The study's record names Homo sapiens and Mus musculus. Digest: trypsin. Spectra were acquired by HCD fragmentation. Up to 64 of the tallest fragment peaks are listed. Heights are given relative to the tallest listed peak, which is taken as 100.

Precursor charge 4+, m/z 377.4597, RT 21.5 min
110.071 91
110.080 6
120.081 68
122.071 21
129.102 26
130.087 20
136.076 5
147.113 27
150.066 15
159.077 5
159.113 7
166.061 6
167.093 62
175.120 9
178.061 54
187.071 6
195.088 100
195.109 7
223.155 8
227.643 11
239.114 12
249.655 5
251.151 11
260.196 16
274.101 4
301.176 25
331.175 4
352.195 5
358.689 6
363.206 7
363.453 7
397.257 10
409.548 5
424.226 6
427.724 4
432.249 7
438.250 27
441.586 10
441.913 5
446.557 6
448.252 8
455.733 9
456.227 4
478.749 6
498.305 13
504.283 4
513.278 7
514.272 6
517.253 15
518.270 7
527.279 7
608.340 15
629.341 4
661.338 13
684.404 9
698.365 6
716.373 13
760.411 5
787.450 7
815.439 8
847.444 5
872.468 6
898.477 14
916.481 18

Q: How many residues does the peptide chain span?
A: 13 residues long.

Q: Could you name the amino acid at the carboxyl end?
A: The residue is lysine (K).

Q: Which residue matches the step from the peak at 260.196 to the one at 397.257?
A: Gap of 137.061 observed, consistent with residue mass 137.059 for histidine (H).

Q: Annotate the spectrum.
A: 147.11 [y1 +K], 260.20 [y2 +I], 397.26 [y3 +H], 498.31 [y4 +T], 249.66 [y4++], 684.40 [y6 +SV], 608.34 [y10++], 438.25 [y11+++ +P], 363.21 [y12++++ +H], 195.09 [b2 +GH], 455.73 [b8++], 129.10 [y1-H2O], 130.09 [y1-NH3], 167.09 [a2], 223.16 [internal HI-CO], 239.11 [internal TH], 251.15 [internal HI], 629.34 [internal PERVF], 716.37 [internal PERVFS], 110.07 [Imm-H], 120.08 [Imm-F], 363.45 [y12++++ isotope]

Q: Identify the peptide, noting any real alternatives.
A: GHPERVFSVTHIK
Match probability: 0.99
Apparently also in the isolation window: VGESVFHTTR [z=3] - 175.12 [y1], 514.27 [y4], 661.34 [y5], 760.41 [y6], 847.44 [y7]